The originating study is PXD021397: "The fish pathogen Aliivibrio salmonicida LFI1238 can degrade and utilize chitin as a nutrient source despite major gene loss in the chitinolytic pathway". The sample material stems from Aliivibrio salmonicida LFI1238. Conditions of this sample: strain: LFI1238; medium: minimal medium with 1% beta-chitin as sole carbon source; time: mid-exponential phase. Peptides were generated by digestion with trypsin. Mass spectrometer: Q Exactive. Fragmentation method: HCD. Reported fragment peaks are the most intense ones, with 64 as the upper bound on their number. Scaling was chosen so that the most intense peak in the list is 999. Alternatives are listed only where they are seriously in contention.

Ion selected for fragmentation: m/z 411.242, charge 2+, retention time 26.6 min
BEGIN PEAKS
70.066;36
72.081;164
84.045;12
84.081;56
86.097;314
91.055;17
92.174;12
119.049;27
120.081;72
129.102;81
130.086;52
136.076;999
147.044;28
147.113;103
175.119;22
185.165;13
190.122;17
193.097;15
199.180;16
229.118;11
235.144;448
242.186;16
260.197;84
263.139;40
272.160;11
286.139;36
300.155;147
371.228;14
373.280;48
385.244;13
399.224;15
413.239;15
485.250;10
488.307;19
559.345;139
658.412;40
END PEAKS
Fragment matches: [(147.113, "y1 +K"), (260.197, "y2 +L"), (373.280, "y3 +L"), (488.307, "y4 +D"), (559.345, "y5 +A"), (658.412, "y6 +V"), (263.139, "b2 +YV"), (129.102, "y1-18"), (130.086, "y1-17"), (242.186, "y2-18"), (235.144, "a2"), (229.118, "DL internal"), (286.139, "VAD internal"), (300.155, "ADL internal"), (399.224, "VADL internal"), (413.239, "ADLL internal"), (72.081, "Imm-V"), (84.081, "Imm-K-17"), (86.097, "Imm-L/I"), (136.076, "Imm-Y")]
Proposed peptide: YVADLLK (prob. 0.99)
Modified residues: none
Calculated mass: 820.4695 Da
Backbone bonds with an ion: 6 of 6
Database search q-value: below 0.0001
Organism: Aliivibrio salmonicida